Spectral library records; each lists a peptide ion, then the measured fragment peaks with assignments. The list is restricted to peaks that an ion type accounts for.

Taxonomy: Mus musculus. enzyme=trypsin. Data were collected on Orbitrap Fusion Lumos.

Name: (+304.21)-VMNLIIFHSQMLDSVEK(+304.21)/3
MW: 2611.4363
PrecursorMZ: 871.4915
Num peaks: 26
101.072 13 Q immonium
110.072 90 H immonium
120.081 38 F immonium
216.099 11 int(SQ)
225.098 10 int(HS)
285.136 9 int(FH)
305.216 27 whole tag
404.286 24 b1
451.322 59 y1
535.330 10 b2
580.368 27 y2
636.884 10 b8^2
649.370 61 b3
671.395 10 b9-18^2
680.397 11 b9^2
735.421 8 b10-18^2
744.423 22 b10^2
762.458 100 b4
766.466 20 y4
809.929 8 b11^2
875.538 72 b5
881.497 22 y5
988.623 50 b6
994.583 10 y6
1125.619 14 y7
1135.685 17 b7
Estimated confidence: 0.99

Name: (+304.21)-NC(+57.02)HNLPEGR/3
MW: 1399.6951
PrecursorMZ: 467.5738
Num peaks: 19
110.072 100 H immonium
112.088 5 R-17 immonium
158.093 10 y1-17
175.121 14 y1
199.109 6 int(PE-28)
227.104 9 int(PE)
232.142 31 y2
305.217 7 whole tag
358.678 14 b3^2
361.186 5 y3
415.701 17 b4^2
419.259 29 b1
441.211 11 y4-17
458.239 40 y4
551.294 22 a2
571.322 18 y5
579.291 43 b2
668.342 7 y6-17
685.363 23 y6
Estimated confidence: 0.99

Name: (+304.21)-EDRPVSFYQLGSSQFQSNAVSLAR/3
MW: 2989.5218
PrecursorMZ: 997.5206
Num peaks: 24
101.072 34 Q immonium
120.082 47 F immonium
136.077 47 Y immonium
175.120 94 y1
446.276 42 y4
549.285 38 b2
616.375 26 y6
649.840 38 b8^2
713.871 100 b9^2
730.429 29 y7
770.406 23 b10^2
798.924 57 b11^2
817.448 64 y8
842.440 25 b12^2
885.956 34 b13^2
945.517 55 y9
949.982 35 b14^2
1092.573 70 y10
1213.135 25 y22-17^2
1220.658 29 y11
1221.643 45 y22^2
1298.673 26 b8
1409.710 70 b9-17
1451.740 48 y14
Estimated confidence: 0.99